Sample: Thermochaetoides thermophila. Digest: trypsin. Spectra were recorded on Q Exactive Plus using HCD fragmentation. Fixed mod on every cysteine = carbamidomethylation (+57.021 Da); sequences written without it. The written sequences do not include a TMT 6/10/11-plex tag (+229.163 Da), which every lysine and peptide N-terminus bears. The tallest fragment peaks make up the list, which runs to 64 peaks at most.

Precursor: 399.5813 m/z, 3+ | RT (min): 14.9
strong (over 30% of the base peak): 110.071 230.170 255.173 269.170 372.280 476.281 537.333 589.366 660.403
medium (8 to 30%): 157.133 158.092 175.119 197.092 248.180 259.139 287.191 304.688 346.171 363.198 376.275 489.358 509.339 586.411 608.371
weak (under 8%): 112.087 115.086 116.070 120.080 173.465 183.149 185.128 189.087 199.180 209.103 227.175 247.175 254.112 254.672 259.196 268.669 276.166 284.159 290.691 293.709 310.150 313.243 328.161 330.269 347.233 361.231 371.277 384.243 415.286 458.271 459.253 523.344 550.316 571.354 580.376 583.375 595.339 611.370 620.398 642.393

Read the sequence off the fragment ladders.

Since the precursor at m/z 399.5813 has charge 3+, its neutral mass is 1195.722 Da.

With water plus a proton (19.018) as the starting point, the y ladder from the C-terminus reads:
y1 175.119: +156.101 = R
y2 276.166: +101.047 = T
y3 363.198: +87.032 = S
y4 476.281: +113.083 = L/I
y5 589.366: +113.085 = L/I
y6 660.403: +71.037 = A
Last y -> MH+ (whole peptide): 536.33 = an unread stretch

b series, read from the N-terminus, starting from a proton (1.007):
b1 287.191: +286.184 = G with the terminal +229.16
b3 537.333: +250.142 = a gap that fits H + L/I (order open)
b4 608.371: +71.038 = A

So far the sequence reads G[250.142]ALLSTR, with masses in place of the unread parts. L stands for leucine or isoleucine, which have the same mass.

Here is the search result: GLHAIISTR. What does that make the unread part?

Gap 250.142 -> LH (250.143)
Peptide mass: 1195.724 Da (calculated).

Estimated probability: 99%
Fragment annotation: H immonium = 110.07 | R-NH3 immonium = 112.09 | internal-AI-CO = 157.13 | y1-NH3 = 158.09 | y1 = 175.12 | internal-AI = 185.13 | internal-ST = 189.09 | internal-II-CO = 199.18 | internal-HA = 209.10 | internal-II = 227.18 | intact tag = 230.17 | y2-NH3 = 259.14 | a1 = 259.20 | b3²⁺ = 269.17 | y2 = 276.17 | b1 = 287.19 | b4²⁺ = 304.69 | y3-NH3 = 346.17 | b5²⁺ = 361.23 | y3 = 363.20 | a2 = 372.28 | y4-H2O = 458.27 | y4-NH3 = 459.25 | y4 = 476.28 | a3 = 509.34 | b3 = 537.33 | y5-H2O = 571.35 | a4 = 580.38 | y5 = 589.37 | b4 = 608.37 | y6-H2O = 642.39 | y6 = 660.40